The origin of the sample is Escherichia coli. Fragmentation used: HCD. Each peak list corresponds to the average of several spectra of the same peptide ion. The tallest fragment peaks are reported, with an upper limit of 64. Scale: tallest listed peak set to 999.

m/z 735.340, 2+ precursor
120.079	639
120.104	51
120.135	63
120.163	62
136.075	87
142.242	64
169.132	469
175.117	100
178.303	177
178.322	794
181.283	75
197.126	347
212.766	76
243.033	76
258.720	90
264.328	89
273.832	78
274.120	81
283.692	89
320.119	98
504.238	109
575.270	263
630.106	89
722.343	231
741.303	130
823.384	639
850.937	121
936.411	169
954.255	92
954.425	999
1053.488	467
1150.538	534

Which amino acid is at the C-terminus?
Arginine, i.e. R.

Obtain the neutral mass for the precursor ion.
From (m/z − 1.00728) × 2 we get 1468.665 Da.

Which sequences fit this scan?
1. GDFPVMTFAEAER, 99%

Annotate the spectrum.
120.079  imm. F
169.132  int(PV-CO)
175.117  y1
197.126  int(PV)
320.119  b3
504.238  y4
575.270  y5
722.343  y6
823.384  y7
936.411  y8-H2O
954.425  y8
1053.488  y9
1150.538  y10

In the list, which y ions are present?
y1, y4, y5, y6, y7, y8, y9 and y10.

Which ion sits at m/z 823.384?
m/z 823.384 represents y7, namely the last 7 residues (TFAEAER), charge 1+.

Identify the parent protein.
Aspartate--tRNA ligase (aspS, P21889), residues 265 to 277.